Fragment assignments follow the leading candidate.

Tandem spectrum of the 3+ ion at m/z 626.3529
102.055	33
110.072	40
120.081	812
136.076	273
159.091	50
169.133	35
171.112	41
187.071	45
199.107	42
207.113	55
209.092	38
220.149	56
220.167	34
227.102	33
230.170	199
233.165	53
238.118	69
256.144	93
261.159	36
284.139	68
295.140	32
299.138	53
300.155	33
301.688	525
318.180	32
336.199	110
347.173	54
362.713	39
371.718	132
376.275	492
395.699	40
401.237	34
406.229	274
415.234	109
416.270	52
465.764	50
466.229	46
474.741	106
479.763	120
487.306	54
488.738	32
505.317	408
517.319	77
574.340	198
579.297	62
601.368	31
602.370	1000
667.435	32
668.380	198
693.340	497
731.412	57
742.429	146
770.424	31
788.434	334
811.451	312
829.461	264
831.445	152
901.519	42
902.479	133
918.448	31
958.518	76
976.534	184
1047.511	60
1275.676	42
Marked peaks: Imm-E at 102.055, Imm-F at 120.081, int. LG at 171.112, int. GE at 187.071, int. EP-CO at 199.107, int. EP-H2O at 209.092, int. EP at 227.102, whole tag at 230.170, int. FL-CO at 233.165, int. FL at 261.159, int. LGE at 300.155, y3²⁺ at 301.688, int. FLG at 318.180, y1 at 376.275, b2 at 416.270, y2-H2O at 487.306, y2 at 505.317, b3 at 517.319, b4 at 574.340, y3 at 602.370, y4 at 731.412, b6 at 742.429, y5-H2O at 770.424, y5 at 788.434, b7-H2O at 811.451, b7 at 829.461, y6 at 901.519, b8-H2O at 958.518, b8 at 976.534, b11 at 1275.676
Interpretation: (+229.16)-SVTGPASFLGEPEK(+229.16)
Estimated probability: 99%
Modified residues: a TMT 6/10/11-plex tag on the N-terminus and a TMT 6/10/11-plex tag on K14 | Chemical formula: C79[13C]8H139N17[15N]2O26 | Calculated mass: 1876.0348 Da | Peptide ends: one end was not made by the enzyme

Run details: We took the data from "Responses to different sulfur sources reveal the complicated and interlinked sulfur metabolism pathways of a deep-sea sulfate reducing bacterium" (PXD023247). The origin of the sample is Oceanidesulfovibrio marinus. Experimental condition: run type: fraction series; strain: CS1; material: cells. The proteins had been digested by trypsin. Measured on Q Exactive Plus (HCD).